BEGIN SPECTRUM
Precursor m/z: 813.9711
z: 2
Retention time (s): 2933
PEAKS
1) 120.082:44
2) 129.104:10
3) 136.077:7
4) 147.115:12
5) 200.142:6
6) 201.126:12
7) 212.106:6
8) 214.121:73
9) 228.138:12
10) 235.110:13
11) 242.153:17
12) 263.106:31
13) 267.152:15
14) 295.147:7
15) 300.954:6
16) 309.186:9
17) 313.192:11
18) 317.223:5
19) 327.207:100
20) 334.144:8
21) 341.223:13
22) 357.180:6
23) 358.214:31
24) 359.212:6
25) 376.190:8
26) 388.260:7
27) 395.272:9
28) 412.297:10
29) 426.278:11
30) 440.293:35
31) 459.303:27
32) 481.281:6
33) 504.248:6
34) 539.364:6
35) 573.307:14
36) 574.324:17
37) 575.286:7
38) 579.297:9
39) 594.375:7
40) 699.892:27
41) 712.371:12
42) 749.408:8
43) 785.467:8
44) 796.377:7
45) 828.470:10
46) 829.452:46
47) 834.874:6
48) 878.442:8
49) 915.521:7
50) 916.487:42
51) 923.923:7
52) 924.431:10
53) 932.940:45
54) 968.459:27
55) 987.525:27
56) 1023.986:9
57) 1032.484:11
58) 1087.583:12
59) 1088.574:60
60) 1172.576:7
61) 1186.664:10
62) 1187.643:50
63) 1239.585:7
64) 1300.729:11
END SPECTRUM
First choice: VNLIVTASPSAN[Deamidated]AAGIK (very strong)
Monoisotopic mass: 1625.8988 Da
Mass error: +17.7 ppm
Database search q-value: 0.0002
Matched peaks:
- b3, 327.207
- b2, 214.121
- y12, 1088.574
- y13, 1187.643
- y9, 829.452
- y10, 916.487
- b4, 440.293
- y5, 459.303
- y11, 987.525
- internal AGI, 242.153
- y6, 574.324
- internal NLI, 341.223
- internal NL, 228.138
- internal VT, 201.126
- y1, 147.115
- internal AAGI, 313.192
- y14, 1300.729
- a4, 412.297
- y1-H2O, 129.104
- y4, 388.260
- internal TASP, 357.180
- b5, 539.364
- internal NL-CO, 200.142
- y3, 317.223

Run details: Digest: trypsin. Mass spectrometer Q Exactive HF-X, fragmentation HCD.